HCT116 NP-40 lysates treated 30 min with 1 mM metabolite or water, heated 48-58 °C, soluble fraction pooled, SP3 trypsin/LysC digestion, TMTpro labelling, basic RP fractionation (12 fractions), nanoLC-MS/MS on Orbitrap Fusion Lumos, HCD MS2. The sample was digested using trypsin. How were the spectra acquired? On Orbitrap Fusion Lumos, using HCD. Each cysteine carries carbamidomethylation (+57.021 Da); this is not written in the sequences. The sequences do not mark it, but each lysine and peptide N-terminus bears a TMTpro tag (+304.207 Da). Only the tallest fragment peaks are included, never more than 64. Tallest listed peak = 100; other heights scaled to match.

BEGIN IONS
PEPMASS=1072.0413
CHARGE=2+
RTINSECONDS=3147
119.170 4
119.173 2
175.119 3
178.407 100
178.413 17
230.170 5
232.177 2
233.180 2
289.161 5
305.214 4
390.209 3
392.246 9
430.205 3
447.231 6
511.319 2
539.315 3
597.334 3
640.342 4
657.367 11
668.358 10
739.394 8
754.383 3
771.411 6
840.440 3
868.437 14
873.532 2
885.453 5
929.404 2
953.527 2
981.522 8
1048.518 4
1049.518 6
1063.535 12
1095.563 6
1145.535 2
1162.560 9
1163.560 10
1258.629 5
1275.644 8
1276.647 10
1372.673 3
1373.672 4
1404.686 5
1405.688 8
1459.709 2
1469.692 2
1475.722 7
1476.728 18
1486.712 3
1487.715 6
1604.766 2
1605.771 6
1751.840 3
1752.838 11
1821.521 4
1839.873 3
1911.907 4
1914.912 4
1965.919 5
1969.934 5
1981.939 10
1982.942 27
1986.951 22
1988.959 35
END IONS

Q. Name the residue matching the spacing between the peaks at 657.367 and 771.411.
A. The gap is 114.044, which matches asparagine (N), residue mass 114.043.

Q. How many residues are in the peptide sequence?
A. Residue count: 17.

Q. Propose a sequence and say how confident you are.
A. {"SFEAEINYNNPLGTGGR": "99%"}

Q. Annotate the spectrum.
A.
ion	m/z
y1	175.119
y3	289.161
y4	390.209
y5	447.231
y7	657.367
y8	771.411
y9	885.453
y10	1048.518
y11	1162.560
y12	1275.644
y13	1404.686
y14	1475.722
y15	1604.766
y16	1751.840
b1	392.246
b2	539.315
b3	668.358
b4	739.394
b5	868.437
b6	981.522
b7	1095.563
b8	1258.629
b9	1372.673
b10	1486.712
y5-NH3	430.205
y7-NH3	640.342
y8-NH3	754.383
y11-NH3	1145.535
b10-NH3	1469.692
a2	511.319
a5	840.440
a6	953.527
precursor-NH3(2+)	1063.535
whole tag	305.214
y11 M+1	1163.560
y12 M+1	1276.647
b9 M+1	1373.672
y13 M+1	1405.688
b10 M+1	1487.715

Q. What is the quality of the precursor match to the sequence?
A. The calculated value is m/z 1072.0406, and the resulting error is +0.7 ppm.